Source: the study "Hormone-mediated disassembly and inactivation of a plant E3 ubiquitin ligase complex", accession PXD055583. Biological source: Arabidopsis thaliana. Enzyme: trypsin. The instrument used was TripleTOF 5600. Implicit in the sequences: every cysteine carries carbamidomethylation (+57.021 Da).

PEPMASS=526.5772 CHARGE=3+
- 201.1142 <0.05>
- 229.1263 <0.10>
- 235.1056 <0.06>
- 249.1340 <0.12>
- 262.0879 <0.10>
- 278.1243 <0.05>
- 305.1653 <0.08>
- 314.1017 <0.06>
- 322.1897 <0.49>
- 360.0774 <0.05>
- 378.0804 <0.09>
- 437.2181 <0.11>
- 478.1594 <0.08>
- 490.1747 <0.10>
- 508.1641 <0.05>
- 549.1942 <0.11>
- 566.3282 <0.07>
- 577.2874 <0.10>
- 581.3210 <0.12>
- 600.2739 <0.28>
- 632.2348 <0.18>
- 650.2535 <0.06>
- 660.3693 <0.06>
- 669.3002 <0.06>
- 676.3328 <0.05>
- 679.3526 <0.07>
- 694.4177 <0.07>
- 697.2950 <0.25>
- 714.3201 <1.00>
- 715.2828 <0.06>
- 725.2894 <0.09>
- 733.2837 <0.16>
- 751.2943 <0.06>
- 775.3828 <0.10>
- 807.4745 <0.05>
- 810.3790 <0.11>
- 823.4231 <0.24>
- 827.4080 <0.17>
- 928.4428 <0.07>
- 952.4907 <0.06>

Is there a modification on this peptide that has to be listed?
Yes, list oxidation on M2.

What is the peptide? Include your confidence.
NM(ox)TDATTLNYDFR
Certainty: 0.99

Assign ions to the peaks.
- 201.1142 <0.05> [unassigned]
- 229.1263 <0.10> [unassigned]
- 235.1056 <0.06> [unassigned]
- 249.1340 <0.12> [unassigned]
- 262.0879 <0.10> [b2]
- 278.1243 <0.05> [unassigned]
- 305.1653 <0.08> [y2-NH3]
- 314.1017 <0.06> [unassigned]
- 322.1897 <0.49> [y2]
- 360.0774 <0.05> [unassigned]
- 378.0804 <0.09> [unassigned]
- 437.2181 <0.11> [y3]
- 478.1594 <0.08> [b4]
- 490.1747 <0.10> [unassigned]
- 508.1641 <0.05> [unassigned]
- 549.1942 <0.11> [b5]
- 566.3282 <0.07> [unassigned]
- 577.2874 <0.10> [unassigned]
- 581.3210 <0.12> [unassigned]
- 600.2739 <0.28> [y4]
- 632.2348 <0.18> [b6-H2O]
- 650.2535 <0.06> [b6]
- 660.3693 <0.06> [unassigned]
- 669.3002 <0.06> [unassigned]
- 676.3328 <0.05> [unassigned]
- 679.3526 <0.07> [unassigned]
- 694.4177 <0.07> [unassigned]
- 697.2950 <0.25> [y5-NH3]
- 714.3201 <1.00> [y5]
- 715.2828 <0.06> [unassigned]
- 725.2894 <0.09> [unassigned]
- 733.2837 <0.16> [b7-H2O]
- 751.2943 <0.06> [b7]
- 775.3828 <0.10> [unassigned]
- 807.4745 <0.05> [unassigned]
- 810.3790 <0.11> [y6-NH3]
- 823.4231 <0.24> [unassigned]
- 827.4080 <0.17> [y6]
- 928.4428 <0.07> [y7]
- 952.4907 <0.06> [unassigned]